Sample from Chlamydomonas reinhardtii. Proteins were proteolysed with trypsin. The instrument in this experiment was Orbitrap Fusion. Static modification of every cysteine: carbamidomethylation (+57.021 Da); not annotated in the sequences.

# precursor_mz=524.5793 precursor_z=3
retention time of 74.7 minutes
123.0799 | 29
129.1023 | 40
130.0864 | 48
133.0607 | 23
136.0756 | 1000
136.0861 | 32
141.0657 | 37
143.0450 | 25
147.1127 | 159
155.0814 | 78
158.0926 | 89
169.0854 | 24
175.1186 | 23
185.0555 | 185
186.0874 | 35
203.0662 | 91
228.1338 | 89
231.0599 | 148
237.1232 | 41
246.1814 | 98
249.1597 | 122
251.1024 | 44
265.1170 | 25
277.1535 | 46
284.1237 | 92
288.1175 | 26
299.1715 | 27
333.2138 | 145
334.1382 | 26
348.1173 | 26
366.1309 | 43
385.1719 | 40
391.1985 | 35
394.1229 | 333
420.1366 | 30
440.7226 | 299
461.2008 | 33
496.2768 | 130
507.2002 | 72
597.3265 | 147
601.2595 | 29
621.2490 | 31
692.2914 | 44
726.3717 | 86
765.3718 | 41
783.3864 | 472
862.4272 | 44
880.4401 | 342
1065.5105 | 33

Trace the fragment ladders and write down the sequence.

The 3+ precursor at m/z 524.5793 corresponds to a neutral mass of 1570.716 Da.

The y ions, taken from the C-terminus, build up from water plus a proton (19.018):
y1 147.1127: +128.0949 = K
y2 246.1814: +99.0687 = V
y3 333.2138: +87.0324 = S
y4 496.2768: +163.0630 = Y
y5 597.3265: +101.0497 = T
y6 726.3717: +129.0452 = E
y7 783.3864: +57.0147 = G
y8 880.4401: +97.0537 = P
y10 1065.5105: +185.0704 = a gap that could be A + N, or G + Q
Final y -> MH+: 506.21 = a stretch that the mass alone does not identify

The b series is read from the N-terminus and starts from a proton (1.007):
b2 231.0599: +230.0526 = tentatively D + D
b3 394.1229: +163.0630 = Y
b4 507.2002: +113.0773 = L/I
b5 621.2490: +114.0488 = N
b6 692.2914: +71.0424 = A

Reading, N- to C-terminus: [230.0526 Da]YLNAPGETYSVK (unresolved stretches are given as masses). Read L as L or I.

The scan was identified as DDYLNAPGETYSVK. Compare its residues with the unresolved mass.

230.0526 = DD (calculated 230.054)
Peptide mass: 1570.715 Da (calculated).

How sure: very high
Peak assignments: {"y1": 147.11, "y2": 246.18, "y3": 333.21, "y4": 496.28, "y5": 597.33, "y5++": 299.17, "y6": 726.37, "y7": 783.39, "y8": 880.44, "y8++": 440.72, "y10": 1065.51, "b2": 231.06, "b3": 394.12, "b4": 507.20, "b5": 621.25, "b6": 692.29, "y1-H2O": 129.10, "y1-NH3": 130.09, "y7-H2O": 765.37, "y8-H2O": 862.43, "a2": 203.07, "a3": 366.13, "internal PG": 155.08, "internal NA-CO": 158.09, "internal NA": 186.09, "internal LN": 228.13, "internal TY-CO": 237.12, "internal YL-CO": 249.16, "internal YS": 251.10, "internal TY": 265.12, "internal YL": 277.15, "internal PGE": 284.12, "internal GET": 288.12, "internal PGET": 385.17, "internal YLN": 391.20, "imm(Y)": 136.08}